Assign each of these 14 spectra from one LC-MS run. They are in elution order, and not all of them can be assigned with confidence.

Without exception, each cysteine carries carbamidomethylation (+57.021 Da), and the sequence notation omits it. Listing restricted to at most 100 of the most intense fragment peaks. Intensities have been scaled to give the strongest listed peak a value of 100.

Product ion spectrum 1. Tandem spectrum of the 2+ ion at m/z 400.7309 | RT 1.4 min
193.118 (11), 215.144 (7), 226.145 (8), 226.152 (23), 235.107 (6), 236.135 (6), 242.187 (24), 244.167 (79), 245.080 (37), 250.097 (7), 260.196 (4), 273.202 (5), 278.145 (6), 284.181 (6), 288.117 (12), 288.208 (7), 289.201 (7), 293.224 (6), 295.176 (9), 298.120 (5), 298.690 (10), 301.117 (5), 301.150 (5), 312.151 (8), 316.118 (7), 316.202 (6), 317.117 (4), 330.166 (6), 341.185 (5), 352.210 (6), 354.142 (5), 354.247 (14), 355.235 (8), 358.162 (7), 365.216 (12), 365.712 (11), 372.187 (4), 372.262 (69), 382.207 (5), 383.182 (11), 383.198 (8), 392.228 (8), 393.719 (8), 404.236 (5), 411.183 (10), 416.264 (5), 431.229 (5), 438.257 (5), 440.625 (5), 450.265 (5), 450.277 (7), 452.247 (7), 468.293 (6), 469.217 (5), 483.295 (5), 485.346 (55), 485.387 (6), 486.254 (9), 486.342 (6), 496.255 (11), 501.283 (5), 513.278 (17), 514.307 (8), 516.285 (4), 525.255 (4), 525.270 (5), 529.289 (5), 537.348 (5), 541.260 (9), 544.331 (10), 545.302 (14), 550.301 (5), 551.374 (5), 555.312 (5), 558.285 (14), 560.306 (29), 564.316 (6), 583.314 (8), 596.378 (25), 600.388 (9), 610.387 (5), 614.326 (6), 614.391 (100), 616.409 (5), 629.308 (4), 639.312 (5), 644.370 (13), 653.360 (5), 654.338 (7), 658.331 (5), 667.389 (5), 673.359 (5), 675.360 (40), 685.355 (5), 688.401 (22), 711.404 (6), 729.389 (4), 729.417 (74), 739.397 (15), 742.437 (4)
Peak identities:
- 244.167: y2 +PK
- 372.262: y3 +K
- 485.346: y4 +L
- 614.391: y5 +E
- 729.417: y6 +D
- 365.216: y6++
- 316.118: b3 +ADE
- 355.235: y3-NH3
- 596.378: y5-H2O
- 298.690: y5-H2O++
- 711.404: y6-H2O
- 411.183: b4-H2O
- 288.117: a3
- 358.162: int(DEL)
- 486.254: int(DELK)
Call: ADELKPK (65%); or ADEIKPK (30%)
Mass alone cannot separate the I and L versions.

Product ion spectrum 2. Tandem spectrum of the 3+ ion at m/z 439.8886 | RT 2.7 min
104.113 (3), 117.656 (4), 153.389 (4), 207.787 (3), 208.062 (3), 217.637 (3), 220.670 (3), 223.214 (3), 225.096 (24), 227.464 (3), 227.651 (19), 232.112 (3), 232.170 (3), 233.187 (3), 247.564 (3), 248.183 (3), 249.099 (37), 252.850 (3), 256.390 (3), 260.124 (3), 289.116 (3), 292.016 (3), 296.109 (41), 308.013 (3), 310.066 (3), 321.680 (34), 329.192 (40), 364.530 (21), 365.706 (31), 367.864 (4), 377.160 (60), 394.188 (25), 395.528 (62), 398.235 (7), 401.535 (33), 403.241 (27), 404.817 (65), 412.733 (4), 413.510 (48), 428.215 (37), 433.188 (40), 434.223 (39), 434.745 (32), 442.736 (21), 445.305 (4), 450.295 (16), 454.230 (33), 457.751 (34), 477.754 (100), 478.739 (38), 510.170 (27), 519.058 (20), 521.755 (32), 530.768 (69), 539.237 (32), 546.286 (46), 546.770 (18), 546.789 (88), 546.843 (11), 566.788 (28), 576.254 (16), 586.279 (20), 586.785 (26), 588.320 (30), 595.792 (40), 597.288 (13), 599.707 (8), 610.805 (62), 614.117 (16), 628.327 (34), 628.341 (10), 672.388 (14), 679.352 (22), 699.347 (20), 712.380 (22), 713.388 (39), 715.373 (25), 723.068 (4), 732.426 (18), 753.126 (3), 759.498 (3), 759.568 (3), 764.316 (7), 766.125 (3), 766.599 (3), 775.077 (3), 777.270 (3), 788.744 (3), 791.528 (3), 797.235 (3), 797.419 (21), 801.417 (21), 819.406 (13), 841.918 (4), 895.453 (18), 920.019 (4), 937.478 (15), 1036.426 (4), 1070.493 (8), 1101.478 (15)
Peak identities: no ion series assigned
Call: no reliable match

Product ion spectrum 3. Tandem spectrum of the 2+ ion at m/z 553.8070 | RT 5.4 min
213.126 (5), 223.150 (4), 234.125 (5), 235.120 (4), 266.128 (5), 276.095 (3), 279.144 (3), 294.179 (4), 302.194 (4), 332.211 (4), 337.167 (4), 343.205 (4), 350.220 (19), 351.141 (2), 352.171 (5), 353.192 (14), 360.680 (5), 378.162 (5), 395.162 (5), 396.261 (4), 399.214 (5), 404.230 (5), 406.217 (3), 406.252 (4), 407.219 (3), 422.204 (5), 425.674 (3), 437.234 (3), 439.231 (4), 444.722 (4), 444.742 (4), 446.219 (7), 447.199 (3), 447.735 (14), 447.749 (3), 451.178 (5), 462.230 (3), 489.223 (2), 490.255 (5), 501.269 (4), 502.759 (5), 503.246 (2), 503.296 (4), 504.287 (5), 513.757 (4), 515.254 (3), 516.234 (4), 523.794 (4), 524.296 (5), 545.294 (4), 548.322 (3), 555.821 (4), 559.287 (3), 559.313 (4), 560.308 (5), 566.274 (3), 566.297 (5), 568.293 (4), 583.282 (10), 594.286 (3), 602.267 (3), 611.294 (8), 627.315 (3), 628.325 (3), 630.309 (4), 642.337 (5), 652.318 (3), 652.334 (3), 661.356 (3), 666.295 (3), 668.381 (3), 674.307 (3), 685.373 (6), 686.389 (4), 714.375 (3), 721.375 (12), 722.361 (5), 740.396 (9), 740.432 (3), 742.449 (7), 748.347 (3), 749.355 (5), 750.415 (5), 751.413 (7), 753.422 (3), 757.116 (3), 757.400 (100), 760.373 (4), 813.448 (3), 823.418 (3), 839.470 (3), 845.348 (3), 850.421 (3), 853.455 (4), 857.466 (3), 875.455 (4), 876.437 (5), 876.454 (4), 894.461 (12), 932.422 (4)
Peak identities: no ion series assigned
Call: no confident match

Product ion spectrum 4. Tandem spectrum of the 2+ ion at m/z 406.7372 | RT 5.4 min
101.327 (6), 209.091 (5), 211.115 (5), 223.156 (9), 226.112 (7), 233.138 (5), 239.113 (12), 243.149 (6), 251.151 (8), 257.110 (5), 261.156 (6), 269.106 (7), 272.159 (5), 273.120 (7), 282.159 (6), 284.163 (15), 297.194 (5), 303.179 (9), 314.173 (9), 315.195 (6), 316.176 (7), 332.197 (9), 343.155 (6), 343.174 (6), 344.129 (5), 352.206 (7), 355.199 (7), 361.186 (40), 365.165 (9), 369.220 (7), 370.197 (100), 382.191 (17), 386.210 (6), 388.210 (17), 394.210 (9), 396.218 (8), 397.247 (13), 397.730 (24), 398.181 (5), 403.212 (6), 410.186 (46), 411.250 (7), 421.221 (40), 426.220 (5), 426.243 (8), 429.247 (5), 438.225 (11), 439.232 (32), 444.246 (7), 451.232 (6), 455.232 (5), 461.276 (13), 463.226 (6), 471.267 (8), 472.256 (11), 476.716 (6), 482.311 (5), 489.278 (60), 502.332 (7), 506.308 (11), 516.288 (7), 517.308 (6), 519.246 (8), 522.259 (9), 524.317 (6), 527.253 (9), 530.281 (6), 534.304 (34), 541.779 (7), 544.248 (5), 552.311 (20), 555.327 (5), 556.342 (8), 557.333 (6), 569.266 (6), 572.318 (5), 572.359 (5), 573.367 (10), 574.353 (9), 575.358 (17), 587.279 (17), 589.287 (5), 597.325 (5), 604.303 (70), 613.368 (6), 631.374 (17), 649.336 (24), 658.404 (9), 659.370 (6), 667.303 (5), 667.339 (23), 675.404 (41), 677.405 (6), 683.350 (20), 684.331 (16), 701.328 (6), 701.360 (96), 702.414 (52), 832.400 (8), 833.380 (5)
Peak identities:
- 261.156: y2 +NK
- 461.276: y4 +SL
- 574.353: y5 +I
- 675.404: y6 +T
- 239.113: b2 +HT
- 439.232: b4 +IS
- 552.311: b5 +L
- 444.246: y4-NH3
- 556.342: y5-H2O
- 557.333: y5-NH3
- 421.221: b4-H2O
- 534.304: b5-H2O
- 649.336: b6-NH3
- 211.115: a2
- 524.317: a5
- 397.730: precursor-H2O++
Call: HTISLNK (25%); or HTLSINK (25%); or HTLSLNK (25%)
Mass alone cannot separate the I and L versions.
Probably co-isolated: HLHMPDKADR (3+, m/z 407.21): b2 251.151, y3 361.186, b3 388.210, y4 489.278, y5 604.303, y6 701.360, y7 832.400

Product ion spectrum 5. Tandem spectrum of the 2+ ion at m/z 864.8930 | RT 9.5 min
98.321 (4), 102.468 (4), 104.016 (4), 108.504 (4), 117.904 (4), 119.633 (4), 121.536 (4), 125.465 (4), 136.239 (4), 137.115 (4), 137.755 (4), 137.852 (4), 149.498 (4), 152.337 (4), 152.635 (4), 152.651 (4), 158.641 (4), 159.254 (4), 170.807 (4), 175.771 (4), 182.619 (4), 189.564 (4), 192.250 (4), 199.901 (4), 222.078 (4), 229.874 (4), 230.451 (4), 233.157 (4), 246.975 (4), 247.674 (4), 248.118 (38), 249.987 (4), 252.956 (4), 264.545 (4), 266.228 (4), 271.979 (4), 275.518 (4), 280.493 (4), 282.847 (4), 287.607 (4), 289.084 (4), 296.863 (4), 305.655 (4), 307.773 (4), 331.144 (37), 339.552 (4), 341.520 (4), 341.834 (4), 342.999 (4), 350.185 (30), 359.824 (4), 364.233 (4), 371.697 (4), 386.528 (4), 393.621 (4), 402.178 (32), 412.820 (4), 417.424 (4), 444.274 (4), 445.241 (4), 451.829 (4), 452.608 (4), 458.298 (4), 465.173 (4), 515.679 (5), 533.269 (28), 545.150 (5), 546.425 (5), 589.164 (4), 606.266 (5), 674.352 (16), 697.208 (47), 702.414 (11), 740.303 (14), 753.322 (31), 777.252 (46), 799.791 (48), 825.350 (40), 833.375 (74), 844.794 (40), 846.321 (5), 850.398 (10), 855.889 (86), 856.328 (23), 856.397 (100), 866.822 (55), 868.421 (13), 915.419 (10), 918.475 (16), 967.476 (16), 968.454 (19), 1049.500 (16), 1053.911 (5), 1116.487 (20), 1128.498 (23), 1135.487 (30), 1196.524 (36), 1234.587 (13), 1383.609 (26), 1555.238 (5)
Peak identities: no ion series assigned
Call: no reliable match

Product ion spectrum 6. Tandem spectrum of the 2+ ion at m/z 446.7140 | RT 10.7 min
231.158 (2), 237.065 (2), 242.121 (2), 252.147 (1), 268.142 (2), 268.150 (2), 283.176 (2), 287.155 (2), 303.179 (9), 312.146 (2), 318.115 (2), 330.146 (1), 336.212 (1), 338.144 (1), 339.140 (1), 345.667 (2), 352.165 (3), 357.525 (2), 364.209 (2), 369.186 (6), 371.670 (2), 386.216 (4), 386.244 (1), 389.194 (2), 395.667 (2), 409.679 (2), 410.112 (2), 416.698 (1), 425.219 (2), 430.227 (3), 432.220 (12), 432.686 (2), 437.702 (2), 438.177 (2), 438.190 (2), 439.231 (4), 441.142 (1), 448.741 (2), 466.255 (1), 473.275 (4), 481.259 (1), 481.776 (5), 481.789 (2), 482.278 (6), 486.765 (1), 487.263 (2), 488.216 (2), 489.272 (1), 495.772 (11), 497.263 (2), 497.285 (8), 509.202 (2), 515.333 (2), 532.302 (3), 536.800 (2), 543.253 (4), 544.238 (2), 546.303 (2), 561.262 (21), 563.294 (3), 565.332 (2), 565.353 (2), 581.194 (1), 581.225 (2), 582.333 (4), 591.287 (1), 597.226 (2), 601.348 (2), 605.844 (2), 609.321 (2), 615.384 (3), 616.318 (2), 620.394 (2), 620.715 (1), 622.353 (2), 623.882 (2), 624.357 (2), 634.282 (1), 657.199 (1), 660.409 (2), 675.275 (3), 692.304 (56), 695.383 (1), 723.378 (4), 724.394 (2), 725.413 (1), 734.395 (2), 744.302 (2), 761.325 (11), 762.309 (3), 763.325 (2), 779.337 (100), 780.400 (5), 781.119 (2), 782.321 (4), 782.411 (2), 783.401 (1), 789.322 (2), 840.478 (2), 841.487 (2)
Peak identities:
- 303.179: y2 +QR
- 432.220: y3 +E
- 561.262: y4 +E
- 692.304: y5 +M
- 779.337: y6 +S
- 543.253: y4-H2O
- 544.238: y4-NH3
- 675.275: y5-NH3
- 338.144: y5-NH3++
- 761.325: y6-H2O
- 762.309: y6-NH3
- 437.702: precursor-H2O++
Call: ISMEEQR (95%)

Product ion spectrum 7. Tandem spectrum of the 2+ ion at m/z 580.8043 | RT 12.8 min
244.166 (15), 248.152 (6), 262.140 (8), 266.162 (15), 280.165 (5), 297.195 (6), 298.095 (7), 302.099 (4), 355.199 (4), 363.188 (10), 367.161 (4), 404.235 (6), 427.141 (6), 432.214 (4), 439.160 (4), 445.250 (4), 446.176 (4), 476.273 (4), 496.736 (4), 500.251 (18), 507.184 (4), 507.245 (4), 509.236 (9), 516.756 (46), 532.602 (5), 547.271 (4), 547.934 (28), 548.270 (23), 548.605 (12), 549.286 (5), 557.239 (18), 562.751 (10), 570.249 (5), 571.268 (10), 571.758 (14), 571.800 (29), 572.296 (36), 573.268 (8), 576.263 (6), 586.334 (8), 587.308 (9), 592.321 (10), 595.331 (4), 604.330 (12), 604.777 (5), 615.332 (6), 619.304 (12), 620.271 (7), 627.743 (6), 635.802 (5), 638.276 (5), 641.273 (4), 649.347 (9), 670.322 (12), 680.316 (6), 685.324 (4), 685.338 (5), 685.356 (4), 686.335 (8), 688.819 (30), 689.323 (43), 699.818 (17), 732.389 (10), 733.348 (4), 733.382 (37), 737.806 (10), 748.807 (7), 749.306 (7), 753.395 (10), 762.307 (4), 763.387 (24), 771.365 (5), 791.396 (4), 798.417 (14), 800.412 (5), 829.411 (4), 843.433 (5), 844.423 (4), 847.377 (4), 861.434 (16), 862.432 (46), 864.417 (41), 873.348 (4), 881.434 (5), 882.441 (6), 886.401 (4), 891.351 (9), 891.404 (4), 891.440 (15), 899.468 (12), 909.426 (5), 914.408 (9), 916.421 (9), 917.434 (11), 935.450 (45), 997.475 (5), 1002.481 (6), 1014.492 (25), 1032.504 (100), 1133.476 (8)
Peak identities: no ion series assigned
Call: unassigned
Seems to contain ions of: CHELTDVER (2+, m/z 579.77): b2 298.095, b3 427.141, y5 619.304, b5 641.273, y6 732.389, y7 861.434

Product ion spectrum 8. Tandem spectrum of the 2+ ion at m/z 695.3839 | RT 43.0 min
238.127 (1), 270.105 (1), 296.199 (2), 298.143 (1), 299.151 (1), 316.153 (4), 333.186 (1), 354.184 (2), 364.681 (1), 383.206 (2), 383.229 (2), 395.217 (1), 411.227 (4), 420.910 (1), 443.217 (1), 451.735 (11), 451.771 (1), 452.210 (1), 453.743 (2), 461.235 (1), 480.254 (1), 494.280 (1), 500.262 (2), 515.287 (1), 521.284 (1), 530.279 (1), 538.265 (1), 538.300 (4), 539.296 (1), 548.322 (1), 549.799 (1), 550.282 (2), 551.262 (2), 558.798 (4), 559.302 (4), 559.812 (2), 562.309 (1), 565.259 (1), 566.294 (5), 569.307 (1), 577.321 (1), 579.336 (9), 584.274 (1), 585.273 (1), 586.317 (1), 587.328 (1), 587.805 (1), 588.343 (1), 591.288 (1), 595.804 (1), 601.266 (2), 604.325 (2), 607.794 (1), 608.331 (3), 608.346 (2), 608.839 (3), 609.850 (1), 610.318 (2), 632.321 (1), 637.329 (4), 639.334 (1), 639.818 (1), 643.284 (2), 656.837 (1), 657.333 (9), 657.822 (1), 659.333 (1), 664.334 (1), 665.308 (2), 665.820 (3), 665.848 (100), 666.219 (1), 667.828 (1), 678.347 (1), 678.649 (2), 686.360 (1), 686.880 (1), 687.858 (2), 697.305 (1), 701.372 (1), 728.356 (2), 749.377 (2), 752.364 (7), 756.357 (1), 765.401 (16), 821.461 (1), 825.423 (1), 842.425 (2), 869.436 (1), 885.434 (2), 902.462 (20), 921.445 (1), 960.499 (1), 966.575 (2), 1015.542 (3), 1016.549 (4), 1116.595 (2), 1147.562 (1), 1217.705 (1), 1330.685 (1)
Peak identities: no ion series assigned
Call: unidentified

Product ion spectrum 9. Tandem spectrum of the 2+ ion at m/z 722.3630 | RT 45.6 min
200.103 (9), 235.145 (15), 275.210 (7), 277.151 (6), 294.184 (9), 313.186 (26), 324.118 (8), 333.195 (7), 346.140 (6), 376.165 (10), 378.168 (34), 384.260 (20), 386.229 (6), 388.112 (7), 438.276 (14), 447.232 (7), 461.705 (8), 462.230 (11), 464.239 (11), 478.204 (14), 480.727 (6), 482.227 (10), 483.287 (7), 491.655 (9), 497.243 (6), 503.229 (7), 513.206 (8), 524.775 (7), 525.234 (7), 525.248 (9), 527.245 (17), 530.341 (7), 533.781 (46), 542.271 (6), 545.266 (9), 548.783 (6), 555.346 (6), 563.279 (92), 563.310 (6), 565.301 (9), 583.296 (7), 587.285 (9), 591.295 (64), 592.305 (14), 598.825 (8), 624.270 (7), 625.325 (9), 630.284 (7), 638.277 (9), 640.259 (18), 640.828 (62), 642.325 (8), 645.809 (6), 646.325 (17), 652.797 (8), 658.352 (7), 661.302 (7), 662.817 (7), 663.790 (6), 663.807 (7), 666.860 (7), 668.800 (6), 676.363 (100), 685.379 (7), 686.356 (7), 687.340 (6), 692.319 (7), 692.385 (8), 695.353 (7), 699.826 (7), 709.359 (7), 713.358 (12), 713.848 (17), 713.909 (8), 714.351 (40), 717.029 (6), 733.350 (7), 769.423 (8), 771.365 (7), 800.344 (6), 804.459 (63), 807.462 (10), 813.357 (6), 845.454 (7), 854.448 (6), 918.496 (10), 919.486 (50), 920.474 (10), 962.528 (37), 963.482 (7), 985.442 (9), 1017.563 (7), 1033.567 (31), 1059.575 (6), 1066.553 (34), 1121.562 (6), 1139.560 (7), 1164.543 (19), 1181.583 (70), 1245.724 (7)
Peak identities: no ion series assigned
Call: unknown

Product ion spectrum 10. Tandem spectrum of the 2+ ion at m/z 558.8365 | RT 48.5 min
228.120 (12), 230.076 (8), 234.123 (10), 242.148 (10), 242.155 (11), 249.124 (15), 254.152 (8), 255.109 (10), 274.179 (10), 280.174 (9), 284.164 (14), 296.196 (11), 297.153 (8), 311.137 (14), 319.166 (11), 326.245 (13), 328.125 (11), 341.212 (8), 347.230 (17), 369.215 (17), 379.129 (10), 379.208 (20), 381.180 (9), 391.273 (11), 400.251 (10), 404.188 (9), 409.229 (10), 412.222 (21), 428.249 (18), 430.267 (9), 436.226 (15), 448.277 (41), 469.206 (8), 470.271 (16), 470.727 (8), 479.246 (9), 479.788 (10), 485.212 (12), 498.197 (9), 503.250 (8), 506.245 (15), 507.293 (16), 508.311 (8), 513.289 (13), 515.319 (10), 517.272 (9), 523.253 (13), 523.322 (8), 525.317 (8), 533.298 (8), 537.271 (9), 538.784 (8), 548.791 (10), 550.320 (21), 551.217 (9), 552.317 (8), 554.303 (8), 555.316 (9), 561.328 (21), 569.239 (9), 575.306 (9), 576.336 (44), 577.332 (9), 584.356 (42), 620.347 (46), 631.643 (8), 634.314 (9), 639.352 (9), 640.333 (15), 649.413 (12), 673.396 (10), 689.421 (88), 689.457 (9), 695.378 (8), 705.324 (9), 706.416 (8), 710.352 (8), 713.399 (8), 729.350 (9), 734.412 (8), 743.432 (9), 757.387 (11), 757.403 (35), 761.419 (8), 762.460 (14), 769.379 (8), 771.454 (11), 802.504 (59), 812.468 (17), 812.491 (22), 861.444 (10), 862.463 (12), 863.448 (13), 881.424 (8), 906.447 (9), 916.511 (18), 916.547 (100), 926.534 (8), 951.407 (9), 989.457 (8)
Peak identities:
- 347.230: y3 +SLK
- 448.277: y4 +T
- 576.336: y5 +Q
- 689.421: y6 +I
- 802.504: y7 +I
- 916.547: y8 +N
- 515.319: y9++ +L
- 428.249: b4
- 430.267: y4-H2O
- 297.153: b3-H2O
- 523.322: b5-H2O
- 550.320: precursor-NH3++
Call: SLNIIQTSLK (98%)

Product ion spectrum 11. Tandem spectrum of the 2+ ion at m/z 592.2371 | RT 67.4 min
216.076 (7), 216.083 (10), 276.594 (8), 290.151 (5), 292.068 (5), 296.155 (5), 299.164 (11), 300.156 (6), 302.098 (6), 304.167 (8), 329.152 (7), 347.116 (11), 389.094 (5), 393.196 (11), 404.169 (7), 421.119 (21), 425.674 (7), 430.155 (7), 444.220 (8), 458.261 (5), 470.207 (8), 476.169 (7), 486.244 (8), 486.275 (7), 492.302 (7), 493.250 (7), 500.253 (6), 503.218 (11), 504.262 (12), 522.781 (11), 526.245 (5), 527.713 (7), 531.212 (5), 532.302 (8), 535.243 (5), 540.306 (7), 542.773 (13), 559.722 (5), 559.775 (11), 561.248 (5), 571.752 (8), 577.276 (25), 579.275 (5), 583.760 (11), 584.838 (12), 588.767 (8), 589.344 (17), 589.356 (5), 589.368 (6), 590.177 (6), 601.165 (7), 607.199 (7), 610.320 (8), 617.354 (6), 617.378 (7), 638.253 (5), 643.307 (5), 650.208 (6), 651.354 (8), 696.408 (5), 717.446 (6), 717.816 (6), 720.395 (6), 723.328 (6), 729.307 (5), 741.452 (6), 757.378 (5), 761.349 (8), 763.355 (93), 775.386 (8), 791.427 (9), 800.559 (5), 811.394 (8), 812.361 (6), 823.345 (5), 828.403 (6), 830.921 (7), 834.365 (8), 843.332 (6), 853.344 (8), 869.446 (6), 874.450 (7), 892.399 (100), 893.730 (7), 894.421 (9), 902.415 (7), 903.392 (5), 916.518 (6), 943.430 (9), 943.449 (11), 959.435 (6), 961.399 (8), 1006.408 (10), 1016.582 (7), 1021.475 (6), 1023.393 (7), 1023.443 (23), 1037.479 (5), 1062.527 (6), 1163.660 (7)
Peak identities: no ion series assigned
Call: none found

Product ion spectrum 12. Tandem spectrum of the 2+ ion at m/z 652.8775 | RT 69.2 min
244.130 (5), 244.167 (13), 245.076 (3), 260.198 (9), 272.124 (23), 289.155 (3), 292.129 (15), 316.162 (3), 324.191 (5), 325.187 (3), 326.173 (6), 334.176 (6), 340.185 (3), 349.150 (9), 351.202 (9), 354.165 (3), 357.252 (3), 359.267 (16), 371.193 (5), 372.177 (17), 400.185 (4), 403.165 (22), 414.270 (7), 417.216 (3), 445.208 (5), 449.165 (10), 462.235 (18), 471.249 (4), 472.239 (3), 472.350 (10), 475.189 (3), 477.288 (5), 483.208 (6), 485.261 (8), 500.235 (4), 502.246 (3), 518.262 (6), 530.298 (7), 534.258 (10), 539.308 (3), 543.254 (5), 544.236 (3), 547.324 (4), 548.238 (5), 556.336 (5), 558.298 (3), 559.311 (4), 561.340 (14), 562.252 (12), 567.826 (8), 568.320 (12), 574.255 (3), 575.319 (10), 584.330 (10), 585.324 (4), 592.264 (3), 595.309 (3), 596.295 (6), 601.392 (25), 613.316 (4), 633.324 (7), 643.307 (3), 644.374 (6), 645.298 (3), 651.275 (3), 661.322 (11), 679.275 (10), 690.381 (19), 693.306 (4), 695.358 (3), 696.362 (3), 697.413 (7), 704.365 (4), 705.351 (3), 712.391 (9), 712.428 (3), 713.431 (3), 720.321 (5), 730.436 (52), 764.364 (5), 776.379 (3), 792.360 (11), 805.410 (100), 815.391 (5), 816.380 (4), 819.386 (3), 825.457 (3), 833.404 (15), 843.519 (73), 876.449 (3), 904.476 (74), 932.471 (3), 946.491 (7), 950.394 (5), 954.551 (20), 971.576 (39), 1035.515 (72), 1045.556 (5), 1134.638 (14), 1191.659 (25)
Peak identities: no ion series assigned
Call: unidentified
Seems to contain ions of: DGVMVDEFGLPK (2+, m/z 653.82): y2 244.167, b3 272.124, y3 357.252, b4 403.165, y4 414.270, y5 561.340, y6 690.381, y7 805.410, y8 904.476, b9 950.394, y9 1035.515

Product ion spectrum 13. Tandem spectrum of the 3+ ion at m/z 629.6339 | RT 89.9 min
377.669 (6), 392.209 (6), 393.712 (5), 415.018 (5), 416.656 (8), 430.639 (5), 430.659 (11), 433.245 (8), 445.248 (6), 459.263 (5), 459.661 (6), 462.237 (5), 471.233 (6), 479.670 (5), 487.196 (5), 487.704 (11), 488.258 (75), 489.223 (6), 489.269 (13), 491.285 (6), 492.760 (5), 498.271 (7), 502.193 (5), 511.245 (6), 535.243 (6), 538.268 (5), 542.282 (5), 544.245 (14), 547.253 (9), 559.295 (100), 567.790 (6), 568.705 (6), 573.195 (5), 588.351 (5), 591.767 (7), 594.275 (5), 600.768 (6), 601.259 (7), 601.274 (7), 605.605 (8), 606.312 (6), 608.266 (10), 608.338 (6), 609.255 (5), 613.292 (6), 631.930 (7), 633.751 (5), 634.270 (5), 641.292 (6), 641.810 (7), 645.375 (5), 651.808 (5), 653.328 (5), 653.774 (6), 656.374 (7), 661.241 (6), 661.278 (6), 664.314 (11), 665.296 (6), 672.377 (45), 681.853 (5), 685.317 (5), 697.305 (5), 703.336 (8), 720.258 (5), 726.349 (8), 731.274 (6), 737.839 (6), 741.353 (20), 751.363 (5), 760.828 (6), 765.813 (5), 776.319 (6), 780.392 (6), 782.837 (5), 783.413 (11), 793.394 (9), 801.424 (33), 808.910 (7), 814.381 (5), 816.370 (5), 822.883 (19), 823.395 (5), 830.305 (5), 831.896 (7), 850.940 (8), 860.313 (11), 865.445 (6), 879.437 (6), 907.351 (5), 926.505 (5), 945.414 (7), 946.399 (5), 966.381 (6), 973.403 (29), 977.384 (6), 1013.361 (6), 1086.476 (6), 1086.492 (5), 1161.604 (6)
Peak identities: no ion series assigned
Call: no confident match

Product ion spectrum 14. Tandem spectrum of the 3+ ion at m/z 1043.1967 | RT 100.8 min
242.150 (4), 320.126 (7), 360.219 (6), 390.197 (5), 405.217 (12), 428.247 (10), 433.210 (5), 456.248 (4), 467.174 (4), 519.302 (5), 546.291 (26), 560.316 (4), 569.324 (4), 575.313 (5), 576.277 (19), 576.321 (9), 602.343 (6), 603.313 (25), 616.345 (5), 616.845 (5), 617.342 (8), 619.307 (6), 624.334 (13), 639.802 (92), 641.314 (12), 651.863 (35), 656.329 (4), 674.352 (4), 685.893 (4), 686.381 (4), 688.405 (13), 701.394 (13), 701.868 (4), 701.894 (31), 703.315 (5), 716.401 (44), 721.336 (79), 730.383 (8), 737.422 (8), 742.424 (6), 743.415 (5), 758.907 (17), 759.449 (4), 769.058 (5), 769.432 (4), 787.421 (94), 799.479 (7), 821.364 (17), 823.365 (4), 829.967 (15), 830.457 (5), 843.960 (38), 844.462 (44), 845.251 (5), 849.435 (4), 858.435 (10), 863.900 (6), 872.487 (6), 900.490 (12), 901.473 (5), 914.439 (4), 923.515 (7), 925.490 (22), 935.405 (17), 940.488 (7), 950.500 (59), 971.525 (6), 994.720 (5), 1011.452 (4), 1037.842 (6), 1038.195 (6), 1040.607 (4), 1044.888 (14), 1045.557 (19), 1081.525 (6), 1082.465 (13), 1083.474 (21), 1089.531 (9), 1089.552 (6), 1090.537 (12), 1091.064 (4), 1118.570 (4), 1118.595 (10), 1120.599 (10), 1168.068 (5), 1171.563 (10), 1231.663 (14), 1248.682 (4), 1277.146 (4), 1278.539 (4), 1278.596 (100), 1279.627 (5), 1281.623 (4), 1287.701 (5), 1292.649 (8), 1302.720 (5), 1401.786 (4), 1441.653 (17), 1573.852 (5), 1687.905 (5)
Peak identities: no ion series assigned
Call: no reliable match

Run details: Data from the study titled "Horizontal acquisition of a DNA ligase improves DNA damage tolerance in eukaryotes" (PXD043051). Taxonomy: Adineta vaga. Conditions of this sample: material: whole animal soluble protein extract. Digestion: trypsin. Tandem mass spectra were obtained on timsTOF Pro.